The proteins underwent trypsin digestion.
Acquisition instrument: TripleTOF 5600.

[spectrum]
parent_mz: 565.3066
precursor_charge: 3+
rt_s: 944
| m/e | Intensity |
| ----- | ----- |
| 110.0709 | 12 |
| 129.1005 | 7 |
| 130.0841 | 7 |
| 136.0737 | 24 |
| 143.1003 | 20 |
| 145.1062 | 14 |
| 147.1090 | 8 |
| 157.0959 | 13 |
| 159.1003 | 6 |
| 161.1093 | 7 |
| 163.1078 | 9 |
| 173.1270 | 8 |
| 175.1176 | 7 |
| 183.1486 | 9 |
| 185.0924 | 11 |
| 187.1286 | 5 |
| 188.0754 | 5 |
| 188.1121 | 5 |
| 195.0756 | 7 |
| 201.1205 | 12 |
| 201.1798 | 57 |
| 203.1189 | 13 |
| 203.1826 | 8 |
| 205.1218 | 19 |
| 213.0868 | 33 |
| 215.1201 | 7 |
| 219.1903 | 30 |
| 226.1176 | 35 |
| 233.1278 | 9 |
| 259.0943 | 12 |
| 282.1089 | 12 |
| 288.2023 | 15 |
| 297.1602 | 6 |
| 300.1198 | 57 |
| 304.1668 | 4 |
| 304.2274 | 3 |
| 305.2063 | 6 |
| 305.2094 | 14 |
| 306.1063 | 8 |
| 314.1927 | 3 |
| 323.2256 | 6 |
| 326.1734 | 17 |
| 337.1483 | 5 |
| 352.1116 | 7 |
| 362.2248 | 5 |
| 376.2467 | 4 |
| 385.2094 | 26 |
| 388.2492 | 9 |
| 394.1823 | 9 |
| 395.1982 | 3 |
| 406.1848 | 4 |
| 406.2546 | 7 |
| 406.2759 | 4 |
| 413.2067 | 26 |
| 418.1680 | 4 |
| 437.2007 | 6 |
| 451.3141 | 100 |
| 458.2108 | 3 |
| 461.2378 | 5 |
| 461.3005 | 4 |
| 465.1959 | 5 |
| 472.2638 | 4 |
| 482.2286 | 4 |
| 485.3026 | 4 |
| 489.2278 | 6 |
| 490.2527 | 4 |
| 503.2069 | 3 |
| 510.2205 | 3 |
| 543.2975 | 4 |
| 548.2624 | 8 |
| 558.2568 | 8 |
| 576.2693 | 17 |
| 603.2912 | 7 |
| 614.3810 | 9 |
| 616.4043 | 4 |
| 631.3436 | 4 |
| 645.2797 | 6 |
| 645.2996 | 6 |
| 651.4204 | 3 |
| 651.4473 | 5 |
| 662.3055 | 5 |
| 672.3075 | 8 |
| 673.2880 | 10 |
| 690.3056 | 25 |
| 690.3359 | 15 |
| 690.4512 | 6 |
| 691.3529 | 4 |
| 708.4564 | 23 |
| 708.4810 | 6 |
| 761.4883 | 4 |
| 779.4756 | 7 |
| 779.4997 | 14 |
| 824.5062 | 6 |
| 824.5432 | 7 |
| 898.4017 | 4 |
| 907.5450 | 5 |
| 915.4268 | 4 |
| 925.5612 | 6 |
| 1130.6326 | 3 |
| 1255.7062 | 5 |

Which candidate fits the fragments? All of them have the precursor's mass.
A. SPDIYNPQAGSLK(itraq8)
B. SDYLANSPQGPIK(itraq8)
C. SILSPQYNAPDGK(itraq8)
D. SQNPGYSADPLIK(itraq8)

A, peptide SPDIYNPQAGSLK(itraq8). Series b and y, matched ions: 10 for A, 1 for B, 2 for C and 1 for D.

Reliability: confident
Fragment annotation:
- immonium Y, 136.0737
- a2, 157.0959
- b2, 185.0924
- b3-H2O, 282.1089
- b3, 300.1198
- int PDI, 326.1734
- a4, 385.2094
- b4-H2O, 395.1982
- b4, 413.2067
- y1, 451.3141
- b5-H2O, 558.2568
- b5, 576.2693
- b6-H2O, 672.3075
- b6-NH3, 673.2880
- b6, 690.3056
- y4-H2O, 690.4512
- y4, 708.4564
- y5-H2O, 761.4883
- y5, 779.4997
- b8-NH3, 898.4017
- y6, 907.5450
- b8, 915.4268